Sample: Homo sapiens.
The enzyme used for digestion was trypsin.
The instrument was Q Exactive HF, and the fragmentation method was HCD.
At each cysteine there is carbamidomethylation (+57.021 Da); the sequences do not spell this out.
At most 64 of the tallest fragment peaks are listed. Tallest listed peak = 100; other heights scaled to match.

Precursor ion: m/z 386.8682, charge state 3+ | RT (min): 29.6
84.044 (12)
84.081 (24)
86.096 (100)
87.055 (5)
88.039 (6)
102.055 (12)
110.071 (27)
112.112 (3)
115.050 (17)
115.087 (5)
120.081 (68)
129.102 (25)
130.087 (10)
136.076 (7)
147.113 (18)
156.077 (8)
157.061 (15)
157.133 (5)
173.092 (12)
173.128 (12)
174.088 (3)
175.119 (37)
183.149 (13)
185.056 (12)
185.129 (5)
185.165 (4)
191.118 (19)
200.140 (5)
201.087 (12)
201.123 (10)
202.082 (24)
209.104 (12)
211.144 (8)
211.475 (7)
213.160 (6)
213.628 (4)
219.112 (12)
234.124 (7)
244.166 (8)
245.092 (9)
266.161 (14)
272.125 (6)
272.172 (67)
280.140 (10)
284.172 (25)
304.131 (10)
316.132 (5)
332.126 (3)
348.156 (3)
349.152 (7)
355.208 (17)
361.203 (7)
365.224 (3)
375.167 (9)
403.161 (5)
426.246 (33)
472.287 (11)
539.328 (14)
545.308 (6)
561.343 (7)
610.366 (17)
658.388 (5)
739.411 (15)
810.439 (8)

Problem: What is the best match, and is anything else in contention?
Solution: SNFAEALAAHK
Estimated confidence: 99%

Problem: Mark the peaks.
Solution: 86.096 L/I immonium | 120.081 F immonium | 426.246 y4+ | 110.071 H immonium | 129.102 y1-H2O+ | 284.172 y2+ | 202.082 b2+ | 84.081 K-NH3 immonium | 191.118 internal-FA-CO | 147.113 y1+ | 355.208 y3+ | 610.366 y6+ | 739.411 y7+ | 539.328 y5+ | 266.161 y2-H2O+ | 201.087 internal-AE | 102.055 E immonium | 209.104 internal-AH | 219.112 internal-FA | 173.092 internal-AE-CO | 84.044 E-H2O immonium | 185.056 b2-NH3+ | 130.087 y1-NH3+ | 280.140 internal-AAH | 810.439 y8+ | 349.152 b3+ | 361.203 y7-H2O++ | 272.125 internal-AEA | 403.161 b4-NH3+ | 157.133 internal-AL-CO | 87.055 N immonium | 185.129 internal-AL | 213.628 y4++ | 332.126 b3-NH3+ | 174.088 a2+ | 348.156 internal-FAE

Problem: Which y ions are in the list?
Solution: y1, y2, y3, y4, y5, y6, y7 and y8.

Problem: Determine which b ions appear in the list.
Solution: b2 and b3.

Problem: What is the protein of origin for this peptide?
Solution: Protein disulfide-isomerase (P4HB, P07237), residues 32 to 42.

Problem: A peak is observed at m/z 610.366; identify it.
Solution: m/z 610.366 is due to y6+, that is, the last 6 residues (ALAAHK), charge 1+.